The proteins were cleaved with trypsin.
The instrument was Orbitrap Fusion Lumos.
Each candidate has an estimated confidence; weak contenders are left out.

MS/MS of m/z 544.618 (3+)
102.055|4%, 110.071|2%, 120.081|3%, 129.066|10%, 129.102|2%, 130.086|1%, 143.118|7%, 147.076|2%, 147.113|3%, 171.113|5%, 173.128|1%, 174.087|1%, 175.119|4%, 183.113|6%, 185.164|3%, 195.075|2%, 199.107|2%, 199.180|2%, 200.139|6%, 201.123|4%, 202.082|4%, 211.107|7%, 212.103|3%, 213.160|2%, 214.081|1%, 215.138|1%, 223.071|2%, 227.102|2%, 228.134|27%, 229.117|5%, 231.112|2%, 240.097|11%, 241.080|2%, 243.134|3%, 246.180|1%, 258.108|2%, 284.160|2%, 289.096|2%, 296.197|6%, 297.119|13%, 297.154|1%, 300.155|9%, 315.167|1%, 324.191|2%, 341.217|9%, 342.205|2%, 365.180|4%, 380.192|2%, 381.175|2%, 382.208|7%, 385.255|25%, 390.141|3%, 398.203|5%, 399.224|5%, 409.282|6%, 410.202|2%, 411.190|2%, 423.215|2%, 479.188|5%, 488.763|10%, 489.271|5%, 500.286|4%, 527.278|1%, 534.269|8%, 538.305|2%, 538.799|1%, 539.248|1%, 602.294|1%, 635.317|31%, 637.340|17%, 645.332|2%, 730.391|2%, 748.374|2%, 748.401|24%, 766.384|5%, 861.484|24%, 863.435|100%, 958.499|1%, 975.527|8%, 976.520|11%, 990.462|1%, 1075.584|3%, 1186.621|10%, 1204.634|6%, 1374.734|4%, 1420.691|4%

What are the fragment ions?
a1 (102.055), Imm-H (110.071), internal GL-CO (143.118), internal GL (171.113), y1 (175.119), internal VL-CO (185.164), internal PE-CO (199.107), internal EV-CO (201.123), internal EV-H2O (211.107), internal VL (213.160), internal LE-CO (215.138), internal PE (227.102), internal EV (229.117), b2-H2O (240.097), b2-NH3 (241.080), internal LE (243.134), b2 (258.108), b3-H2O (297.119), internal GLE (300.155), y3 (385.255), internal GLEV (399.224), b4-H2O (410.202), b4-NH3 (411.190), y7-H2O++ (423.215), internal PEHD (479.188), y8++ (488.763), y4 (500.286), b5-H2O (539.248), y5 (637.340), y6-H2O (748.374), y6 (766.384), y7 (863.435), y8-H2O (958.499), y8 (976.520), y9 (1075.584), y10-H2O (1186.621), y10 (1204.634), y12 (1374.734)

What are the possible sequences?
EQGLEVLPEHDPIR (prob. 99%)
Probably mixed in: LNLLTC[+57.0215]QVK, charge 2, m/z 544.81; its peaks: y1 (147.113), b2 (228.134), y2 (246.180), b3 (341.217), y4 (534.269), y5 (635.317), y6 (748.401), y7 (861.484), y8 (975.527)